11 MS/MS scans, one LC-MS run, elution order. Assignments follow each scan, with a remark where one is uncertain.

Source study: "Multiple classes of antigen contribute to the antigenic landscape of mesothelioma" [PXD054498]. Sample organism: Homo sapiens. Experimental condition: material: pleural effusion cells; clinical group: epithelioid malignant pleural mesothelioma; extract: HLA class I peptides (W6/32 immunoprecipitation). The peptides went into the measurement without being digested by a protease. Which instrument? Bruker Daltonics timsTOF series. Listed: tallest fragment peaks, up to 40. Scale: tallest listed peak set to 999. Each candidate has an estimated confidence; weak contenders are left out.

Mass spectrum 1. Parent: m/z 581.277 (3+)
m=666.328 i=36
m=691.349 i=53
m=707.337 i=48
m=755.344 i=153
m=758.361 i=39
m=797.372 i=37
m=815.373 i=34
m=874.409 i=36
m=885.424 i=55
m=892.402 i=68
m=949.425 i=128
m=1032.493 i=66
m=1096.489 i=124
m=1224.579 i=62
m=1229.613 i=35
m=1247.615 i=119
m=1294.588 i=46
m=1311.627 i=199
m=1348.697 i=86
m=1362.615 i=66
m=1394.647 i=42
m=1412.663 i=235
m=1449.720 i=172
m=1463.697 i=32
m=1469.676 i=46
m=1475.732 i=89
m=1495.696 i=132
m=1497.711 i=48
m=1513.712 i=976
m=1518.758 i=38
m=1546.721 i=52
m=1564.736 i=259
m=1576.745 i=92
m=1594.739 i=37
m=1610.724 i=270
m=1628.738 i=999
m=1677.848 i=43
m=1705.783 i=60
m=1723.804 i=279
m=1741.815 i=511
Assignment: IDTTSKFGHGRFQTM[Oxidation] (prob. 99%)
Peak labels:
- y14, 1628.74
- y13, 1513.71
- precursor, 1741.82
- y14-H2O, 1610.72
- y14-CH4SO, 1564.74
- y12, 1412.66
- y11, 1311.63
- y13-CH4SO, 1449.72
- y6, 755.34
- y13-H2O, 1495.70
- y8, 949.43
- y9, 1096.49
- y11-CH4SO, 1247.62
- b13, 1475.73
- y7, 892.40
- y9-CH4SO, 1032.49
- y10, 1224.58
- y8-CH4SO, 885.42
- y6-CH4SO, 691.35
- y11-NH3, 1294.59
- y12-H2O, 1394.65

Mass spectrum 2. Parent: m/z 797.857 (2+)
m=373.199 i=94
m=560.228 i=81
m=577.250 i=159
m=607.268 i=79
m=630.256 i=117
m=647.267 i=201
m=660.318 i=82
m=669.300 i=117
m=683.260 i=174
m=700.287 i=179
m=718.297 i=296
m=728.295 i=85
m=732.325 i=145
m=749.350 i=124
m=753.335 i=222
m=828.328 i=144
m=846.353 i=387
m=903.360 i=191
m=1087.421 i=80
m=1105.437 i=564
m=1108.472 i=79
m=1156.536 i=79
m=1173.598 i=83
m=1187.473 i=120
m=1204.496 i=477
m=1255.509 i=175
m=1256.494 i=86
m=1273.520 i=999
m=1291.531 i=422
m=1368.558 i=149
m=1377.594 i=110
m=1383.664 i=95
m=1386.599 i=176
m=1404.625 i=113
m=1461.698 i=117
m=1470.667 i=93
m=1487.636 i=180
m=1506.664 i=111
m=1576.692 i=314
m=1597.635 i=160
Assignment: QAASSDSAQGSDVSLTA (prob. 99%)
Peak labels:
- b14-H2O, 1273.52
- b12, 1105.44
- b13, 1204.50
- b14, 1291.53
- b9, 846.35
- b8, 718.30
- b7, 647.27
- b10, 903.36
- b16-H2O, 1487.64
- b8-H2O, 700.29
- b15-H2O, 1386.60
- b9-H2O, 828.33
- y8, 749.35
- b13-NH3, 1187.47
- b15, 1404.63
- y15-H2O, 1377.59
- y4-H2O, 373.20
- b6, 560.23
- b12-H2O, 1087.42

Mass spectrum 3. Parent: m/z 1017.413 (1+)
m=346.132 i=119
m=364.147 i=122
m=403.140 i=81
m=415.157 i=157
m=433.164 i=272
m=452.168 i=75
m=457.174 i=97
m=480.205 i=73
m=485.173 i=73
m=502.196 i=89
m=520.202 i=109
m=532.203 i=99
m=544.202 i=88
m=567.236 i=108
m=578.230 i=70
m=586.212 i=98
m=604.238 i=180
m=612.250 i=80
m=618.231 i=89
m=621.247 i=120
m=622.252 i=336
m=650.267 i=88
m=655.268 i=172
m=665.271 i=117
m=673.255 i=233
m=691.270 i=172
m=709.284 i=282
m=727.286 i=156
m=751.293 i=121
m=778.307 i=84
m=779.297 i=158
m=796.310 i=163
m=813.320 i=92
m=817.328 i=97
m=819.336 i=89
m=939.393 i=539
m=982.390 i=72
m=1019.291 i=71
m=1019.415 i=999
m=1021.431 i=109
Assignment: EAYSSTSSW (prob. 99%)
Peak labels:
- b4-H2O, 433.16
- b3, 364.15
- b6-H2O, 621.25
- b5-H2O, 520.20
- y5, 567.24
- y7, 817.33
- b8, 813.32
- y4, 480.21

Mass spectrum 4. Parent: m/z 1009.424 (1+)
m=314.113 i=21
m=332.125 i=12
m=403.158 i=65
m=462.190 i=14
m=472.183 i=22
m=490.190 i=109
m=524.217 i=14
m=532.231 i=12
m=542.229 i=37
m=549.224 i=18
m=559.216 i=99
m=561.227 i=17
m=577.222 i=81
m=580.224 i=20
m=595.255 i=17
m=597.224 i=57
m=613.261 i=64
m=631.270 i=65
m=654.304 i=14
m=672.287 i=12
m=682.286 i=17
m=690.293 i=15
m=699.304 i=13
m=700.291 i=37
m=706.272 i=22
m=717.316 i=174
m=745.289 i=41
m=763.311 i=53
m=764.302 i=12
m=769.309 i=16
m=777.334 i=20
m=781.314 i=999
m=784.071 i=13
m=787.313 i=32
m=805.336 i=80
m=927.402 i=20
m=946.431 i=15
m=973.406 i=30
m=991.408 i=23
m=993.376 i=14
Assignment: EVPSM[Oxidation]ASSW (prob. 99%)
Peak labels:
- y7, 781.31
- y7-CH4SO, 717.32
- int(PSM[Oxidation]AS), 490.19
- int(PSM[Oxidation]ASS), 577.22
- b8, 805.34
- b6, 631.27
- int(PSM[Oxidation]A), 403.16
- b6-H2O, 613.26
- y5, 597.22
- y7-H2O, 763.31
- b7-H2O, 700.29
- b5-H2O, 542.23
- b8-H2O, 787.31
- precursor-H2O, 991.41
- int(PSM[Oxidation]-H2O), 314.11
- a8, 777.33
- b7-CH4SO, 654.30
- y7-H2O 13C, 764.30
- int(PSM[Oxidation]), 332.13

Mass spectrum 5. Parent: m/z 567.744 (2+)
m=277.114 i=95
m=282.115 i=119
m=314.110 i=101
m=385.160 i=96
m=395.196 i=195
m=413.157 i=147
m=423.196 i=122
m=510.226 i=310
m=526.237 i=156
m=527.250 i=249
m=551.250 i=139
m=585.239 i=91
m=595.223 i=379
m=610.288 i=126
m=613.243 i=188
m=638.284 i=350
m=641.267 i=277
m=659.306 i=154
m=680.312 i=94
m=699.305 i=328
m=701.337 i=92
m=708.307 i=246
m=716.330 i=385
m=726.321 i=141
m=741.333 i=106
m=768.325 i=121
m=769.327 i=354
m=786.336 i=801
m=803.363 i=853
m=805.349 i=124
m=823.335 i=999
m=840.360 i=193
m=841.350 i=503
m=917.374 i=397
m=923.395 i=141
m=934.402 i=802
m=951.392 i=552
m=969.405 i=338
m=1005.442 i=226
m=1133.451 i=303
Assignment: EAMSGHIDQF (prob. 99%)
Peak labels:
- b8-H2O, 823.34
- y7, 803.36
- y8, 934.40
- y7-NH3, 786.34
- b9-H2O, 951.39
- b8, 841.35
- y8-NH3, 917.37
- y6, 716.33
- b6-H2O, 595.22
- b9, 969.41
- y6-NH3, 699.31
- b7-H2O, 708.31
- y9, 1005.44
- int(SGHI), 395.20
- b6, 613.24
- y5, 659.31
- int(MSGH), 413.16
- b7, 726.32
- int(GHID), 423.20
- int(SGH), 282.12
- b3-H2O, 314.11
- y2-NH3, 277.11
- a6, 585.24

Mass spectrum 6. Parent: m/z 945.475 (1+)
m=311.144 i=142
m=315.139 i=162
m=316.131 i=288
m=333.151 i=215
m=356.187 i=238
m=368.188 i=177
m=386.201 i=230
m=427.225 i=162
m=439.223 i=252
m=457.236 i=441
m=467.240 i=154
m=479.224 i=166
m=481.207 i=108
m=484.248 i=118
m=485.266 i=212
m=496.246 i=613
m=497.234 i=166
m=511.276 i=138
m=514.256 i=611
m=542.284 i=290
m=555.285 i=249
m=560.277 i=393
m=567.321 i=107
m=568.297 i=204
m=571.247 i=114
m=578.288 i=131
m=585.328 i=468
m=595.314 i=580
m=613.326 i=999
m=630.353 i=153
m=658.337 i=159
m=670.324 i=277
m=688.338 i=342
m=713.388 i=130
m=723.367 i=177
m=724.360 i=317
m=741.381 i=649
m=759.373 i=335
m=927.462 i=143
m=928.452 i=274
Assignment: SVAQAGVQW (prob. 99%)
Peak labels:
- b7, 613.33
- b8, 741.38
- b6-H2O, 496.25
- b6, 514.26
- b7-H2O, 595.31
- a7, 585.33
- b5, 457.24
- y5, 560.28
- y6, 688.34
- y7, 759.37
- b8-NH3, 724.36
- precursor-NH3, 928.45
- b5-H2O, 439.22
- int(QAGV), 356.19
- b4, 386.20
- y2, 333.15
- b4-H2O, 368.19
- b8-H2O, 723.37
- b6-NH3, 497.23
- y2-H2O, 315.14
- precursor-H2O, 927.46
- a8, 713.39

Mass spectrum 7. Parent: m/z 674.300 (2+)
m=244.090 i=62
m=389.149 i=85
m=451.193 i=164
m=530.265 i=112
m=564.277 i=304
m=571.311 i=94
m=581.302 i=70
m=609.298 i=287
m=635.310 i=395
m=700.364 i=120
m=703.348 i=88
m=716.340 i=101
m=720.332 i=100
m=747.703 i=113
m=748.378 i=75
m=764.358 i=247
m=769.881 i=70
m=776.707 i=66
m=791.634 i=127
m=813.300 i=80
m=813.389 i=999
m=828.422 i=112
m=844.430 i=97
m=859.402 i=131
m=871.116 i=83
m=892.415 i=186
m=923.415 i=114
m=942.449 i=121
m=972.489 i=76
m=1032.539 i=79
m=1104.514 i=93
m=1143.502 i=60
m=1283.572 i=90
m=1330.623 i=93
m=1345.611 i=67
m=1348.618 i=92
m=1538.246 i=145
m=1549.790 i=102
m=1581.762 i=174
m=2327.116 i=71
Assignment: ENYQPKYGYW (prob. 99%)
Peak labels:
- y6, 813.39
- int(PKYGY), 609.30
- b7, 923.42
- y5, 716.34
- y8, 1104.51
- b3-H2O, 389.15
- b2, 244.09
- b9, 1143.50

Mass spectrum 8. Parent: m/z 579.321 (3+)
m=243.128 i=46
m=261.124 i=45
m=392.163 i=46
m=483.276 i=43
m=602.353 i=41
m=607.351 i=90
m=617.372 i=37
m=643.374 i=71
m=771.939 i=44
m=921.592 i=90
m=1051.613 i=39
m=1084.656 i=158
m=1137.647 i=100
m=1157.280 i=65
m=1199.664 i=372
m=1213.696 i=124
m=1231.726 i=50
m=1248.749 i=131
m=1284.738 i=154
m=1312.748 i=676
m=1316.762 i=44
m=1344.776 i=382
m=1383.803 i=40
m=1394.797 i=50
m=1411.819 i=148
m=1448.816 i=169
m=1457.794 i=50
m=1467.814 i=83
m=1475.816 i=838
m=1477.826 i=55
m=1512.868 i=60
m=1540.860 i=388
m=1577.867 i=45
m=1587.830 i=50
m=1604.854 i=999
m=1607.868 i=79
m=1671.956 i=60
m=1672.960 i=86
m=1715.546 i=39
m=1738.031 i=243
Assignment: M[Oxidation]LMPKKNRIAIYEL (prob. 80%); or MLM[Oxidation]PKKNRIAIYEL (prob. 10%)
Peak labels (best match):
- b13, 1604.85
- b12, 1475.82
- b11, 1312.75
- b13-CH4SO, 1540.86
- y11, 1344.78
- b10, 1199.66
- a11, 1284.74
- b12-CH4SO, 1411.82
- b11-CH4SO, 1248.75
- b12-H2O, 1457.79
- b13-NH3, 1587.83
- y2-H2O, 243.13
- b3, 392.16
- b2, 261.12

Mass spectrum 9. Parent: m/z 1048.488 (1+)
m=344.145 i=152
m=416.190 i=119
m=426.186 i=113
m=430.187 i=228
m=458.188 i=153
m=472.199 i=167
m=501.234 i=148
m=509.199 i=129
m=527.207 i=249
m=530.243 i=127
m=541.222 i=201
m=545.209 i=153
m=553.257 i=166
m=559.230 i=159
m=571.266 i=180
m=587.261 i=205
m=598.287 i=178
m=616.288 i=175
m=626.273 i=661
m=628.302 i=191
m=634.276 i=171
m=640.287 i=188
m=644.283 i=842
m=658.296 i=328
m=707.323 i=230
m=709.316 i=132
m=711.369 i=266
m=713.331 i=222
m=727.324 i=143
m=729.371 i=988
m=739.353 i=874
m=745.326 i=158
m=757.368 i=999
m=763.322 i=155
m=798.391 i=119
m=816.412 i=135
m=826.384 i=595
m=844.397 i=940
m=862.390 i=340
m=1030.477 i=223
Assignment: SVVEDGGLSW (prob. 99%)
Peak labels:
- b8, 757.37
- a8, 729.37
- b9, 844.40
- b8-H2O, 739.35
- b7, 644.28
- b7-H2O, 626.27
- b9-H2O, 826.38
- y8, 862.39
- precursor-H2O, 1030.48
- b6, 587.26
- a7, 616.29
- y6, 634.28
- y7, 763.32
- int(VED), 344.15
- y5-H2O, 501.23
- a9, 816.41
- b5, 530.24

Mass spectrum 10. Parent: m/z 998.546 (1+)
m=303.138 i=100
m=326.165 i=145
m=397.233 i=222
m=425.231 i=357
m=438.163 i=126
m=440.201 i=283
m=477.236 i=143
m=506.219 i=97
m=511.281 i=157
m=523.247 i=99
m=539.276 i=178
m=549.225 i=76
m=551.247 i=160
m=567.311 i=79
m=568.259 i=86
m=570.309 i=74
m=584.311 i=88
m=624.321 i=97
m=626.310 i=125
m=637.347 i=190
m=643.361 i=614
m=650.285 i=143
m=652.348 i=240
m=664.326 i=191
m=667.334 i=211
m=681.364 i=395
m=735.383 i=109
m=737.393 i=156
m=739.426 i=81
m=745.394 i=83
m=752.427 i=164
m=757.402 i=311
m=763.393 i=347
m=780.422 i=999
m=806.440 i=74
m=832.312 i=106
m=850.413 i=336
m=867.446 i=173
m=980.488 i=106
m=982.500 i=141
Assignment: LQNPDLVSL (prob. 99%)
Peak labels:
- b7, 780.42
- y6, 643.36
- b6, 681.36
- int(PDLV), 425.23
- b7-NH3, 763.39
- b8-NH3, 850.41
- y7, 757.40
- b6-NH3, 664.33
- b8, 867.45
- a7, 752.43
- b5-NH3, 551.25
- int(PDL), 326.17
- b5, 568.26

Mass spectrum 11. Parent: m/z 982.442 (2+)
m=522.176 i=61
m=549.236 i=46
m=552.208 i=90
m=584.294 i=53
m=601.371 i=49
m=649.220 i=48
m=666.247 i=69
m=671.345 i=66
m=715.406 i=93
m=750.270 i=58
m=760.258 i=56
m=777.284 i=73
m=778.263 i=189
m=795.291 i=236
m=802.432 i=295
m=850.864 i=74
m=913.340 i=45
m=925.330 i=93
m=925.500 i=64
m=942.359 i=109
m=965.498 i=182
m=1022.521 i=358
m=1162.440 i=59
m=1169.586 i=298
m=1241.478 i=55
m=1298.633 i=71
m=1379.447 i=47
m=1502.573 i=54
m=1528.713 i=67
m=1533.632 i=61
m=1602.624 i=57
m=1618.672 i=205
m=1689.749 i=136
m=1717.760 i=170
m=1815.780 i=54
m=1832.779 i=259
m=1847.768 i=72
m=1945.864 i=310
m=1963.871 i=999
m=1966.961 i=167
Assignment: SWYDNEFGYSNRVVDL (prob. 99%)
Peak labels:
- precursor, 1963.87
- y9, 1022.52
- y10, 1169.59
- y7, 802.43
- b15, 1832.78
- b6, 795.29
- b13, 1618.67
- b6-NH3, 778.26
- y8, 965.50
- b14, 1717.76
- a14, 1689.75
- b7, 942.36
- b7-NH3, 925.33
- y6, 715.41
- b4, 552.21
- b14-NH3²⁺, 850.86
- b6-H2O, 777.28
- y11, 1298.63
- b5, 666.25
- int(YDNE), 522.18
- b9, 1162.44
- b12-NH3, 1502.57
- y5, 601.37
- b5-NH3, 649.22